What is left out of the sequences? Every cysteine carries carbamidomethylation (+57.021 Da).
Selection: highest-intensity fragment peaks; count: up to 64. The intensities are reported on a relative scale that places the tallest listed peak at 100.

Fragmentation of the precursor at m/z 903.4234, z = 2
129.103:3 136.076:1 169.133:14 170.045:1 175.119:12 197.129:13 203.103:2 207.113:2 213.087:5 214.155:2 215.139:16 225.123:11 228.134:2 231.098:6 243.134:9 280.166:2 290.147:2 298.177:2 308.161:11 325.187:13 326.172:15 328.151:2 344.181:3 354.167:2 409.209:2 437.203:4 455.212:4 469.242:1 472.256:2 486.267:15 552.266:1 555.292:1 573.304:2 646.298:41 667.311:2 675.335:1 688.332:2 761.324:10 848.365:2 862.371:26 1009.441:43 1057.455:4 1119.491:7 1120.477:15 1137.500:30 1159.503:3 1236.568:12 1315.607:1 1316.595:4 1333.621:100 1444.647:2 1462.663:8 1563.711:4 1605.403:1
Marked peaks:
  175.119 y(1) +R
  290.147 y(2) +D
  486.267 y(4) +PV
  646.298 y(5) +C
  761.324 y(6) +D
  862.371 y(7) +T
  1009.441 y(8) +F
  1137.500 y(9) +Q
  1236.568 y(10) +V
  1333.621 y(11) +P
  667.311 y(11)^2
  1462.663 y(12) +E
  1563.711 y(13) +T
  243.134 b(2) +EL
  344.181 b(3) +T
  469.242 y(4)-NH3
  1119.491 y(9)-H2O
  1120.477 y(9)-NH3
  1315.607 y(11)-H2O
  1316.595 y(11)-NH3
  1444.647 y(12)-H2O
  225.123 b(2)-H2O
  326.172 b(3)-H2O
  455.212 b(4)-H2O
  552.266 b(5)-H2O
  215.139 a(2)
  169.133 PV-CO internal
  197.129 PV internal
  203.103 TE-CO internal
  213.087 TE-H2O internal
  228.134 VQ internal
  231.098 TE internal
  325.187 PVQ internal
  328.151 TEP internal
  472.256 PVQF internal
  573.304 PVQFT internal
  688.332 PVQFTD internal
Call: ELTEPVQFTDCPVDR
Chance of being right: 0.99
Modifications: only the fixed ones; Chemical formula: C77H120N20O28S; Matched intensity: 91%; Observed mass: 1804.832 Da; Residues whose order the peaks leave open: E1-L2, P12-V13

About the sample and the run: The sample material stems from Schistosoma mansoni. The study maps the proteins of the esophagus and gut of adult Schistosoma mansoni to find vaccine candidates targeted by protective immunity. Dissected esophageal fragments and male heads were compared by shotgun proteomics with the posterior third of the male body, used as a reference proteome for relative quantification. Recorded for this sample: material: esophageal fragment; time: adult, 45 days after mouse infection. The digestion used trypsin.